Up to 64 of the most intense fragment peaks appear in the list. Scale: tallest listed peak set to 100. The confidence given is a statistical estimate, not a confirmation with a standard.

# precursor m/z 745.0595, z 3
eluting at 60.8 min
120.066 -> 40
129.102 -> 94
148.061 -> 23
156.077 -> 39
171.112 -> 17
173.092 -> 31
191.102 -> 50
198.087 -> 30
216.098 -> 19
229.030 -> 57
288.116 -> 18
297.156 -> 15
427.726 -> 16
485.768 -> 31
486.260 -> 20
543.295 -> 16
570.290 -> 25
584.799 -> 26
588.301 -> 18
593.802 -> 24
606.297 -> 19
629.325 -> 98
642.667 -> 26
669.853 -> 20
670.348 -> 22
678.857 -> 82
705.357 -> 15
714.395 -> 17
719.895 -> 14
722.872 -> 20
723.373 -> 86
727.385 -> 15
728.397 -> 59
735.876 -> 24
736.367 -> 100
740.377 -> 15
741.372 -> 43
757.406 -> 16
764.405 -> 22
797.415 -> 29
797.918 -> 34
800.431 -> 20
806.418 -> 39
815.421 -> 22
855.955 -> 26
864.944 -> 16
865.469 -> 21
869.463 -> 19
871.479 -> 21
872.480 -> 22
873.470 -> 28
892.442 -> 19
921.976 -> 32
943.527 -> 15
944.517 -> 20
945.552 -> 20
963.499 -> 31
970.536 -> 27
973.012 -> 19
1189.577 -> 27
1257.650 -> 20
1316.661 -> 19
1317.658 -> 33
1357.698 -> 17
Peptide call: KTKEQANAVSEAVVSSVNTVAT
Confidence in the match: near certain
Could also be: none
PTMs: none | Monoisotopic mass: 2232.1598 Da | Mass error: -1.4 ppm | Matched intensity: 46% | Bond coverage: 12 of 21 | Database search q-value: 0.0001 | Protein match: Gamma-synuclein (SNCG, O76070) | Protein positions: 58-79 | Taxon: Homo sapiens | Stretches of unproven order: K1-N7, S10-E11, T19-V20
Assigned peaks:
mz,ion
120.07,y1
191.10,y2
800.43,b7
871.48,b8
970.54,b9
485.77,b9^2
593.80,b11^2
1257.65,b12
629.33,b12^2
678.86,b13^2
728.40,b14^2
815.42,b16^2
864.94,b17^2
921.98,b18^2
173.09,y2-H2O
171.11,b3-NH3^2
427.73,b8-NH3^2
584.80,b11-H2O^2
669.85,b13-H2O^2
670.35,b13-NH3^2
719.90,b14-NH3^2
806.42,b16-H2O^2
855.96,b17-H2O^2
963.50,b19-H2O^2
198.09,internal NT-H2O
216.10,internal NT
288.12,internal SEA
872.48,b8 13C

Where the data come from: The biological source of the sample is Homo sapiens. Proteins were subjected to digestion with Lys-N. Run on Orbitrap Eclipse, fragmented with HCD.